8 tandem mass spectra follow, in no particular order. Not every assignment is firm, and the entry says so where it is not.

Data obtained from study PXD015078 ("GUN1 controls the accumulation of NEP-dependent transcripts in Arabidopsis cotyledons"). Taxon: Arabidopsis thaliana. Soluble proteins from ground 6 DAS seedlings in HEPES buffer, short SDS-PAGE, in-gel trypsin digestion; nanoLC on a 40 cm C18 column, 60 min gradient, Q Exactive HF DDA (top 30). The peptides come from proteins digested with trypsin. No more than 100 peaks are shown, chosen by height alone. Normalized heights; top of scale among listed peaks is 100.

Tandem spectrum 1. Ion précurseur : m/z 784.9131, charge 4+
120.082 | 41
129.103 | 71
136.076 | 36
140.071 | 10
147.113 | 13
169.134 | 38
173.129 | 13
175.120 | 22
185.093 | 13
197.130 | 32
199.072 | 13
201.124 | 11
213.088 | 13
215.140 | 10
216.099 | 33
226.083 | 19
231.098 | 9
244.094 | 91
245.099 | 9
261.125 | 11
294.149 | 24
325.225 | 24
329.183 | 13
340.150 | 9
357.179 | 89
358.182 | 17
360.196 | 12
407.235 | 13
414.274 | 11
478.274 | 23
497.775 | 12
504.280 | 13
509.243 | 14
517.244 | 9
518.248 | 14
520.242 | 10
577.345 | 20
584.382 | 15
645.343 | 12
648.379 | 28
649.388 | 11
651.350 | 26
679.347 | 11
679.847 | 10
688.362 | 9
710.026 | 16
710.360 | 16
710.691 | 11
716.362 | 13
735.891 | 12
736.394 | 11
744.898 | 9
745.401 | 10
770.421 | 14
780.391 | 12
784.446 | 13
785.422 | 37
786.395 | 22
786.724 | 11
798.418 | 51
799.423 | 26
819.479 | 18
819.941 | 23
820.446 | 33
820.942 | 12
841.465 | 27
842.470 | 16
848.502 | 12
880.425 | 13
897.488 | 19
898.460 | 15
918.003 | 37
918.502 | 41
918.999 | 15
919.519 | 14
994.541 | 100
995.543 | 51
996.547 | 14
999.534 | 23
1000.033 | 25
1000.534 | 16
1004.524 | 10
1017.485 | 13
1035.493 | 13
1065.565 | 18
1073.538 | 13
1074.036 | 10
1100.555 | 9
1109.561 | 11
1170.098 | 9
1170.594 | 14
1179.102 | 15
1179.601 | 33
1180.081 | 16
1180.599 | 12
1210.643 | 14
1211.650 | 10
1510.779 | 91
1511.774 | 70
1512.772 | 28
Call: ETIDARPDHILNLIHYEDAASLAVAIM[+15.9949]K picked at isotope +1 (very strong)
Marked peaks: y_1-H2O+ (129.103), imm(Y) (136.076), y_1+ (147.113), b_2-H2O+ (213.088), b_2+ (231.098), y_2+ (294.149), y_3+ (407.235), y_4-CH4SO+ (414.274), y_4+ (478.274), b_9-H2O++ (509.243), b_9++ (518.248), y_5+ (577.345), y_6-CH4SO+ (584.382), y_6+ (648.379), y_6+ iso1 (649.388), b_12-H2O++ (679.347), b_12-H2O++ iso1 (679.847), b_12++ (688.362), b_13-H2O++ (735.891), b_13-H2O++ iso1 (736.394), b_13++ (744.898), b_13++ iso1 (745.401), prec-NH3++++ (780.391), y_8+ (848.502), b_8-H2O+ (880.425), y_9+ (919.519), y_18++ (994.541), b_9-H2O+ (1017.485), b_9+ (1035.493), b_18++ (1073.538), b_18++ iso1 (1074.036), b_19-NH3++ (1100.555), b_21-H2O++ (1179.102), b_21-NH3++ (1179.601)

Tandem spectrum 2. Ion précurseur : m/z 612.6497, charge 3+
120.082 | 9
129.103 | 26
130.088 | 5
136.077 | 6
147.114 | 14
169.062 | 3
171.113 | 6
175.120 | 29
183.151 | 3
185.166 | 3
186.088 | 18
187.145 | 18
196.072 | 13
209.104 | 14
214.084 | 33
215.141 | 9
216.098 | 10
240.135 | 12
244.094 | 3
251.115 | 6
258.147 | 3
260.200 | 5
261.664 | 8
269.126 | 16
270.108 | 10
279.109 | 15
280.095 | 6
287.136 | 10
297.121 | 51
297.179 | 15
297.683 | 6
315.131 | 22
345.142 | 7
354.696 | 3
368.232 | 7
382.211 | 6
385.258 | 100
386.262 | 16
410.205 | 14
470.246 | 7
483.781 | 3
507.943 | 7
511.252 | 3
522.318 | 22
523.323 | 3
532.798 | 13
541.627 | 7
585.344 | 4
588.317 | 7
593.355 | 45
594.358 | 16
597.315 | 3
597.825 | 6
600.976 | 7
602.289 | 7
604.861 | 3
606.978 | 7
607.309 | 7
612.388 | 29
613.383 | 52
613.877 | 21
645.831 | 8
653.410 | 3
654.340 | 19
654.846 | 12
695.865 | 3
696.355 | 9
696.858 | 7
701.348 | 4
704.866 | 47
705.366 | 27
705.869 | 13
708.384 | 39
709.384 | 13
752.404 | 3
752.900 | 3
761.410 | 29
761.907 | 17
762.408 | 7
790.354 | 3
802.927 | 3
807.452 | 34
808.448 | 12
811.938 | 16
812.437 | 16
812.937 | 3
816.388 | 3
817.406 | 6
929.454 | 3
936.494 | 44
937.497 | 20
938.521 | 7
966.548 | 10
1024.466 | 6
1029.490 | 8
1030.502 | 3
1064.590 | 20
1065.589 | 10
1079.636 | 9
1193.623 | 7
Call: [+27.9949]-NATLTNEKEVDAHPIR (weak) or [+27.9949]-NATLTNEKEVDAHPLR (weak)
Marked peaks, assuming the first: y_1+ (175.120), a_2+ (186.088), int. TL-CO (187.145), b_2-H2O+ (196.072), int. AH (209.104), b_2+ (214.084), int. TL (215.141), int. TN (216.098), int. EK-H2O (240.135), int. NE (244.094), int. EK (258.147), y_4++ (261.664), a_3+ (287.136), b_3-H2O+ (297.121), y_5++ (297.179), y_5++ iso1 (297.683), b_3+ (315.131), int. TNE (345.142), y_6++ (354.696), y_3-NH3+ (368.232), y_3+ (385.258), y_3+ iso1 (386.262), b_4-H2O+ (410.205), y_13+++ (507.943), b_5-H2O+ (511.252), y_4+ (522.318), y_4+ iso1 (523.323), y_9++ (532.798), y_14+++ (541.627), y_10-H2O++ (588.317), y_5+ (593.355), y_5+ iso1 (594.358), y_10++ (597.315), prec-NH3+++ (606.978), prec-NH3+++ iso1 (607.309), y_11-NH3++ (645.831), y_11++ (654.340), y_11++ iso1 (654.846), y_12-H2O++ (695.865), y_12-NH3++ (696.355), y_12-NH3++ iso1 (696.858), y_12++ (704.866), y_12++ iso1 (705.366), y_12++ iso2 (705.869), y_6+ (708.384), y_6+ iso1 (709.384), y_13-H2O++ (752.404), y_13-NH3++ (752.900), y_13++ (761.410), y_13++ iso1 (761.907), y_13++ iso2 (762.408), y_14-H2O++ (802.927), y_7+ (807.452), y_7+ iso1 (808.448), y_14++ (811.938), y_14++ iso1 (812.437), y_14++ iso2 (812.937), y_8+ (936.494), y_8+ iso1 (937.497), b_9+ (1029.490), b_9+ iso1 (1030.502), y_9+ (1064.590), y_9+ iso1 (1065.589), y_10+ (1193.623)

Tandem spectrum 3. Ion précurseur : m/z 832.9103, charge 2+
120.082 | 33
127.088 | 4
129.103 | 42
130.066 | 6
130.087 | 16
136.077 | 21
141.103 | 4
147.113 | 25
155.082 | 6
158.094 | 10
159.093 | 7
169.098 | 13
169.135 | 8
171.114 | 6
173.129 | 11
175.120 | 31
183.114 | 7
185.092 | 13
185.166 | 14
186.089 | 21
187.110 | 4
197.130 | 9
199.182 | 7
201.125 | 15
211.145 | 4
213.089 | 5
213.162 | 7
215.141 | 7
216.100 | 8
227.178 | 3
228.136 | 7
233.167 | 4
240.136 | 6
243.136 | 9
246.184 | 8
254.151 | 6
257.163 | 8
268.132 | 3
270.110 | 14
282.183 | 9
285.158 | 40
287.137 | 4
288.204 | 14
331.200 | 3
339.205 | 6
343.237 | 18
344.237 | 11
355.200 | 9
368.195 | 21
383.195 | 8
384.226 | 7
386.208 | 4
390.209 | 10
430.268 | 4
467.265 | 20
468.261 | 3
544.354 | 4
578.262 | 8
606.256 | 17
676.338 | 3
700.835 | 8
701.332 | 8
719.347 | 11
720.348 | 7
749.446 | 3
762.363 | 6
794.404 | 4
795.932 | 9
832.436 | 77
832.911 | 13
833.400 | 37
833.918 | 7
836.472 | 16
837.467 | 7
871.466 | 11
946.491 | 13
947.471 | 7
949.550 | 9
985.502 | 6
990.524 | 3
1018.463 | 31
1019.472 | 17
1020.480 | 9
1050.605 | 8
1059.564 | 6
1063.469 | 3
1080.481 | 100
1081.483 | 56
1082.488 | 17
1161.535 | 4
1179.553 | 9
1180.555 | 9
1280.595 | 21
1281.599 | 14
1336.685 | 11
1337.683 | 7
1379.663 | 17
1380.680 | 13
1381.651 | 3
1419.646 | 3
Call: EID[-18.0106]EHLLAEEEEVK (very weak) or EIDE[-18.0106]HLLAEEEEVK (very weak)
Marked peaks, assuming the first: y_1-H2O+ (129.103), y_1-NH3+ (130.087), y_1+ (147.113), a_2+ (215.141), b_2+ (243.136), y_2+ (246.184), a_5+ (578.262), b_5+ (606.256), b_6-H2O+ (701.332), b_6+ (719.347), b_6+ iso1 (720.348), y_6+ (762.363), prec++ (832.911), y_8+ (946.491), y_9+ (1059.564), b_10+ (1161.535), b_12+ (1419.646)

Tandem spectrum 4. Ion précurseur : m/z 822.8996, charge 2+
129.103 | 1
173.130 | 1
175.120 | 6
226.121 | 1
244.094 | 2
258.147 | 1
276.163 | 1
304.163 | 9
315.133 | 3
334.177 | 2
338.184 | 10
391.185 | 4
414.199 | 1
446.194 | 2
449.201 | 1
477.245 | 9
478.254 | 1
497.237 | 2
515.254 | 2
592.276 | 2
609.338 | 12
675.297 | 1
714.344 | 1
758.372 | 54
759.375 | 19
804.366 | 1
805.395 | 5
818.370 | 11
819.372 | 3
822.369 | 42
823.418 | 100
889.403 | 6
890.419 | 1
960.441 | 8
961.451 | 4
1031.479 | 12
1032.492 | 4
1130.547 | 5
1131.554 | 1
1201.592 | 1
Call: TVNEAVAAAPEN[+0.9840]SNTR (strong)
Marked peaks: a_2+ (173.130), y_1+ (175.120), y_2+ (276.163), int. NEA (315.133), int. VNEA (414.199), y_4+ (477.245), b_5-H2O+ (497.237), b_5+ (515.254), y_5+ (592.276), y_7+ (818.370), y_7+ iso1 (819.372), y_8+ (889.403), y_9+ (960.441), y_9+ iso1 (961.451), y_10+ (1031.479), y_11+ (1130.547), y_11+ iso1 (1131.554), y_12+ (1201.592)

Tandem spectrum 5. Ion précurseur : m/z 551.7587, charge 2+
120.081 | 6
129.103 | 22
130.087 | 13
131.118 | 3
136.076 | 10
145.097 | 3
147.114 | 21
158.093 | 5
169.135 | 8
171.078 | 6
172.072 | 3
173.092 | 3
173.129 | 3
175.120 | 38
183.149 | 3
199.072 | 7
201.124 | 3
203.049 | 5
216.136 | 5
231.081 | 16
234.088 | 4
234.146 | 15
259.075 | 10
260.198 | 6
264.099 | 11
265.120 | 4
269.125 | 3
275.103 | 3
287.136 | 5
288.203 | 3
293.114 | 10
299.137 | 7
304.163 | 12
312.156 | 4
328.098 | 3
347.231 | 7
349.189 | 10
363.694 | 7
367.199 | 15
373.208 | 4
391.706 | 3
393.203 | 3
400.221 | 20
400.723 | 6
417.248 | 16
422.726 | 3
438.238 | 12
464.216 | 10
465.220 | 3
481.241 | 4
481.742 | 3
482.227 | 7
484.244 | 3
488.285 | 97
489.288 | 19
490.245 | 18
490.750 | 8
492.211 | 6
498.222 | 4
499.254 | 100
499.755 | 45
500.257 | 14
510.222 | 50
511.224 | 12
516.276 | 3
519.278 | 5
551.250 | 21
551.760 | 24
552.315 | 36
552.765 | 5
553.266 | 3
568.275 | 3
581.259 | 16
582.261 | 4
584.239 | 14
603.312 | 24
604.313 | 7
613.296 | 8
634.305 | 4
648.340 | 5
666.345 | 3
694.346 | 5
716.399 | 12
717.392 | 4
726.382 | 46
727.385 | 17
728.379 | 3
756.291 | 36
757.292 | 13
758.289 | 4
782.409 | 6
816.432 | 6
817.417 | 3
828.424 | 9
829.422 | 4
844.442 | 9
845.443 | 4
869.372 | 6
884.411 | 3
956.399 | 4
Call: M[+15.9949]E[-18.0106]PIDGDLSK (strong)
Marked peaks: y_1-H2O+ (129.103), y_1-NH3+ (130.087), y_1+ (147.114), y_2-H2O+ (216.136), a_2+ (231.081), y_2+ (234.146), b_2+ (259.075), y_3+ (347.231), y_8++ (422.726), y_5+ (519.278), prec++ (551.760), b_5+ (584.239), y_6+ (634.305), b_7+ (756.291), b_7+ iso1 (757.292), b_7+ iso2 (758.289), y_8+ (844.442), y_8+ iso1 (845.443), b_8+ (869.372), b_9+ (956.399)

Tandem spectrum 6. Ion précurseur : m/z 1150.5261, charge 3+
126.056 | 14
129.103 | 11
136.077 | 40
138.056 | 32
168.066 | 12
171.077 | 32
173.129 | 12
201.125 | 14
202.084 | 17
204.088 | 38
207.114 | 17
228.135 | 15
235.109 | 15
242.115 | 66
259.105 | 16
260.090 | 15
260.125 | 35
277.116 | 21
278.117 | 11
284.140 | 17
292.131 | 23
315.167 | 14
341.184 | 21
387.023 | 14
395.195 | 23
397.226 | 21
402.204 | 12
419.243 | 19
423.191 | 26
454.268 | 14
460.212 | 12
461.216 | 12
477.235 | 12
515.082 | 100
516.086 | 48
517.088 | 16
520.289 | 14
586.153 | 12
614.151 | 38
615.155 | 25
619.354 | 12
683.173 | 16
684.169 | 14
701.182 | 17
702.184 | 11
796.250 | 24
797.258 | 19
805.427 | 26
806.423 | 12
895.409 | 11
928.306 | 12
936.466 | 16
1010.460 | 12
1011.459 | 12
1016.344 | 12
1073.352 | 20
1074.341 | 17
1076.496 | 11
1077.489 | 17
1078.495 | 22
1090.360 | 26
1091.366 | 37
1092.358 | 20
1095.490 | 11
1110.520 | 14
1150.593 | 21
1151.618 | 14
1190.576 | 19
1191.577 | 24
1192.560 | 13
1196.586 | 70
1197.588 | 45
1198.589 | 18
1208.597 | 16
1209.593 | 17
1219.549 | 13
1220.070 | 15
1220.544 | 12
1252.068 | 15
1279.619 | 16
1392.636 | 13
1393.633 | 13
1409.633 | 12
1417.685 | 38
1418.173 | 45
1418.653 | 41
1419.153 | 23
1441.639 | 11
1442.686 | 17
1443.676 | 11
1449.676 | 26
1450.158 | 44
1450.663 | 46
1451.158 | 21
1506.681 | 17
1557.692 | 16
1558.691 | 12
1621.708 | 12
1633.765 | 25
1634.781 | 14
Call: STAYQPWLWSAGNHEVDYM[+15.9949]PYMGEVTPFR picked at isotope +1 (very strong)
Marked peaks: imm(Y) (136.077), b_2-H2O+ (171.077), b_3-H2O+ (242.115), b_3+ (260.125), a_4+ (395.195), int. PWL (397.226), y_3+ (419.243), b_4+ (423.191), y_4+ (520.289), y_5+ (619.354), y_7+ (805.427), y_7+ iso1 (806.423), y_8+ (936.466), y_10+ (1196.586), y_10+ iso1 (1197.588), y_10+ iso2 (1198.589), y_11-CH4SO+ (1279.619), y_23-NH3++ (1392.636), y_12-CH4SO+ (1442.686), y_24++ (1449.676), y_12+ (1506.681), y_13+ (1621.708)

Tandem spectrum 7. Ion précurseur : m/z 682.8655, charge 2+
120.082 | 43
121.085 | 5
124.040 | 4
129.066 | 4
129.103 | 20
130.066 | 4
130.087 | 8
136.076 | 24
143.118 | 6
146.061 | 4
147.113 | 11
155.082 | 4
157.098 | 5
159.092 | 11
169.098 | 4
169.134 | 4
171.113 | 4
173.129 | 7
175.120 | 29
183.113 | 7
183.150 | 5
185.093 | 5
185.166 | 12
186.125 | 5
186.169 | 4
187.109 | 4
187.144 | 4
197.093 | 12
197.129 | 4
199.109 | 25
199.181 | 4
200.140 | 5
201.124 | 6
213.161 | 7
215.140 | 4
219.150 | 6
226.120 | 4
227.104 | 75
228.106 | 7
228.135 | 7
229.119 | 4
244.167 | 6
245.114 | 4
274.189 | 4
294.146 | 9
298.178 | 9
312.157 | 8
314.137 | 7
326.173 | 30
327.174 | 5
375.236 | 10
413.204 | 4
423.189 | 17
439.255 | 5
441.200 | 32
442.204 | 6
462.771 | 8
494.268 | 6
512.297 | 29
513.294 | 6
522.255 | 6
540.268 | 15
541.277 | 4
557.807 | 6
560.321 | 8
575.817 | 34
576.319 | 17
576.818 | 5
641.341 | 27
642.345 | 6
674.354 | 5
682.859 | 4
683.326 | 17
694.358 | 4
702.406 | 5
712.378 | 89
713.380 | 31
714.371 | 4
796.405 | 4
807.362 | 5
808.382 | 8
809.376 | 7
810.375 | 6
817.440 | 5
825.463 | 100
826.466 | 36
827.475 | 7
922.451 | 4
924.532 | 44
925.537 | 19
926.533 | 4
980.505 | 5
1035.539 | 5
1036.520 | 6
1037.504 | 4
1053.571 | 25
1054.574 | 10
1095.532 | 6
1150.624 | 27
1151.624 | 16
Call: VS[+27.9949]PEVIAEHTVR (moderate) or [+27.9949]-VSPEVIAEHTVR (very weak)
Marked peaks, assuming the first: int. TV-CO (173.129), y_1+ (175.120), int. TV-H2O (183.113), int. VI-CO (185.166), int. VI-CO iso1 (186.169), a_2+ (187.109), b_2-H2O+ (197.093), int. PE-CO (199.109), int. TV (201.124), int. VI (213.161), int. PE (227.104), int. PE iso1 (228.106), int. EV (229.119), y_2+ (274.189), b_3-H2O+ (294.146), b_3+ (312.157), int. PEV (326.173), int. PEV iso1 (327.174), y_3+ (375.236), a_4+ (413.204), b_4-H2O+ (423.189), int. PEVI (439.255), b_4+ (441.200), b_4+ iso1 (442.204), y_8++ (462.771), y_4+ (512.297), b_5-H2O+ (522.255), b_5+ (540.268), y_10++ (575.817), y_10++ iso1 (576.319), y_10++ iso2 (576.818), y_5+ (641.341), y_5+ iso1 (642.345), prec-NH3++ (674.354), y_6+ (712.378), y_6+ iso1 (713.380), y_7+ (825.463), y_7+ iso1 (826.466), y_7+ iso2 (827.475), y_8+ (924.532), y_8+ iso1 (925.537), y_8+ iso2 (926.533), y_9+ (1053.571), y_9+ iso1 (1054.574), y_10+ (1150.624), y_10+ iso1 (1151.624)

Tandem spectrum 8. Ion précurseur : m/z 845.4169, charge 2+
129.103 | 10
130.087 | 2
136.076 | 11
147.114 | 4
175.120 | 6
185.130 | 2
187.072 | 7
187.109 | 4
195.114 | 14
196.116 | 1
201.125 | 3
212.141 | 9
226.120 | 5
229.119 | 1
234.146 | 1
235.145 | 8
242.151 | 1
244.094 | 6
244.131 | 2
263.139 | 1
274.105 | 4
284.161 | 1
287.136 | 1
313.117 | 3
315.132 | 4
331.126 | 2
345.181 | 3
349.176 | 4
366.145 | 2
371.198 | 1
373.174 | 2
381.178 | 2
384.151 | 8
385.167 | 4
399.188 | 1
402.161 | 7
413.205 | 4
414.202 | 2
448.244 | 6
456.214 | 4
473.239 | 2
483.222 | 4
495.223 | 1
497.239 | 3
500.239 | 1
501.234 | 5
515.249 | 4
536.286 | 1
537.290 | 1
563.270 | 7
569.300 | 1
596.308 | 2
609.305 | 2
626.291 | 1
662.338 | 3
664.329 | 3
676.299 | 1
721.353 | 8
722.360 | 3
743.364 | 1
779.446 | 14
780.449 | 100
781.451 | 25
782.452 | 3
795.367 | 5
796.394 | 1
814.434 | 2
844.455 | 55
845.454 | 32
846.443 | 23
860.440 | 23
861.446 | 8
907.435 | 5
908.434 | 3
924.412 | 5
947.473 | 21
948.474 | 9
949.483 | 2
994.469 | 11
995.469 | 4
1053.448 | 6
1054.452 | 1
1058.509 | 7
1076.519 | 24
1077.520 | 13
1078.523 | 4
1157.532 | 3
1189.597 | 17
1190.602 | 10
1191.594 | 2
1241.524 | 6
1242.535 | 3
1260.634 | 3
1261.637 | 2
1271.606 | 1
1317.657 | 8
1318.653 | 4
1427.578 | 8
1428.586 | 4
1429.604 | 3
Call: VSGEGAIESPTVDVS[+27.9949]SK (moderate) or VSGEGAIESPTVDVSS[+27.9949]K (very weak)
Marked peaks, assuming the first: y_1-H2O+ (129.103), y_1-NH3+ (130.087), y_1+ (147.114), b_2+ (187.109), b_3-H2O+ (226.120), y_2+ (234.146), int. GAI (242.151), int. GEG (244.094), b_3+ (244.131), int. SGE (274.105), int. GEGA (315.132), int. SGEG (331.126), a_4+ (345.181), y_3+ (349.176), b_4+ (373.174), int. PTVD (413.205), y_4+ (448.244), a_6+ (473.239), b_6-H2O+ (483.222), b_6+ (501.234), y_5+ (563.270), b_7-H2O+ (596.308), y_6+ (662.338), b_8+ (743.364), y_8+ (860.440), y_8+ iso1 (861.446), y_9+ (947.473), y_9+ iso1 (948.474), y_9+ iso2 (949.483), y_10-H2O+ (1058.509), y_10+ (1076.519), y_10+ iso1 (1077.520), y_10+ iso2 (1078.523), y_11+ (1189.597), y_11+ iso1 (1190.602), y_12+ (1260.634), y_12+ iso1 (1261.637), y_13+ (1317.657), y_13+ iso1 (1318.653)